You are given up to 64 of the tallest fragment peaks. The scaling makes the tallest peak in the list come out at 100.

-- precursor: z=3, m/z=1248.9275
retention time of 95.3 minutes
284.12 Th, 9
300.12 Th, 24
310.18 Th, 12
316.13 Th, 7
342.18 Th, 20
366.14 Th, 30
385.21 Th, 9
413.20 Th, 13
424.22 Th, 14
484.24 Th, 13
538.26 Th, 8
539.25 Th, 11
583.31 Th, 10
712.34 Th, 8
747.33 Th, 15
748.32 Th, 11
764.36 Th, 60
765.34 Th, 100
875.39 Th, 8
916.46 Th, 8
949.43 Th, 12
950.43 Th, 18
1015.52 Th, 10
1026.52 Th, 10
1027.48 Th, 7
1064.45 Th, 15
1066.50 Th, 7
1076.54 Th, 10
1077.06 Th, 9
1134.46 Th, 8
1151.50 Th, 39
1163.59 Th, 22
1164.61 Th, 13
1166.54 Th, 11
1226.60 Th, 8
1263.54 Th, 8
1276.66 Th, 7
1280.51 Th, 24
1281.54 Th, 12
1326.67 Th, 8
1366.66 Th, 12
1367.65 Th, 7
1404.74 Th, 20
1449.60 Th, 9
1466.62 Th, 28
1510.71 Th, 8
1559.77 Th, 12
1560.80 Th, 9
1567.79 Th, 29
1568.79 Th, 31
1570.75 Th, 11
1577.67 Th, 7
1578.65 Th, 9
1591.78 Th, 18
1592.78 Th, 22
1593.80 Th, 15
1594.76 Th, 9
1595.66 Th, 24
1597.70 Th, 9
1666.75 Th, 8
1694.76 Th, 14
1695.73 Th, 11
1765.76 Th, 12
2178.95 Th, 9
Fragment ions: 310.18 [y2+ +YK], 424.22 [y3+ +N], 538.26 [y4+ +N], 764.36 [y6+ +PE], 949.43 [y8+ +GQ], 342.18 [b3+ +NQV], 916.46 [b8+], 1015.52 [b9+ +V], 1568.79 [b13+], 1026.52 [b18++], 747.33 [y6-NH3+], 875.39 [y7-NH3+], 1577.67 [y13-NH3+], 1263.54 [y22-H2O++], 300.12 [internal PSD], 413.20 [internal PSDI], 484.24 [internal PSDIA], 583.31 [internal PSDIAV]
Proposed peptide: NQVSLTC[+57.0215]LVK[+58.0055]GFYPSDIAVEWESNGQPENNYK (confidence 0.35)
Observed mass: 3743.761 Da

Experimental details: Derived from Homo sapiens. Wound fluid proteins separated by gel; gel regions excised, reduced, alkylated, in-gel trypsin digested; retention time peptide standards spiked; nano-LC with trap column, 90 min gradient; Q Exactive HF data-dependent acquisition, label-free. Sample conditions: material: wound fluid; clinical group: fingertip amputation wound; treatment: silicone finger cap. Protein cleavage by trypsin. Instrument = Q Exactive HF.